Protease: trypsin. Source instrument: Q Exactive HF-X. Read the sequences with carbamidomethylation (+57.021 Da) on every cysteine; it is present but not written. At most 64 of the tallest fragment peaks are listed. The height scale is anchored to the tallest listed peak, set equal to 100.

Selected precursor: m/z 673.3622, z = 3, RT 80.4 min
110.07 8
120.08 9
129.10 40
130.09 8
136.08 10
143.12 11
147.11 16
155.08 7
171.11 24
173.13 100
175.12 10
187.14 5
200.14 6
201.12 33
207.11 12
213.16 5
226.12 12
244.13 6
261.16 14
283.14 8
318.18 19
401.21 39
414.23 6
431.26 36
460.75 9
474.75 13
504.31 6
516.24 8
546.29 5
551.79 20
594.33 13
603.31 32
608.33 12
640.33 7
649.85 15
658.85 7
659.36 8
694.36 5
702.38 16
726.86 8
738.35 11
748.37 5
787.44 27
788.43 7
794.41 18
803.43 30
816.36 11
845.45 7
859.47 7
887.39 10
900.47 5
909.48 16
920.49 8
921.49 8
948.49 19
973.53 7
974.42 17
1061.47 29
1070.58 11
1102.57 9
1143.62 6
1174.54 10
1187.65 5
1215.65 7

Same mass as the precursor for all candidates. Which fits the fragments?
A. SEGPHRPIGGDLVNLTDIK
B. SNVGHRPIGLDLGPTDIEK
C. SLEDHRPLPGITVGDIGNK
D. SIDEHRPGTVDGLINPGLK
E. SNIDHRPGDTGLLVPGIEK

C
The b and y ion matches total 1 for A, 4 for B, 22 for C, 5 for D and 1 for E.

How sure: 0.99
Matched peaks:
immonium H: 110.07
y1-H2O: 129.10
y1-NH3: 130.09
y1: 147.11
int. PG: 155.08
a2: 173.13
b2: 201.12
y2-NH3: 244.13
y2: 261.16
y3: 318.18
y4-NH3: 414.23
y4: 431.26
b8^2: 474.75
int. HRPL: 504.31
y5: 546.29
b10^2: 551.79
y6: 603.31
b11^2: 608.33
b12-H2O^2: 649.85
b12^2: 658.85
y7: 702.38
b6: 738.35
y15^2: 787.44
b15^2: 794.41
y8: 803.43
y17-H2O^2: 900.47
y17^2: 909.48
b8: 948.49
y10: 973.53
y11: 1070.58
b10: 1102.57
a11: 1187.65
b11: 1215.65
Probably mixed in: VALSSANWDPER, charge 2, m/z 672.83; its peaks: b2 171.11, y1 175.12, y3 401.21, y4 516.24, y6 816.36, y9 1061.47, y10 1174.54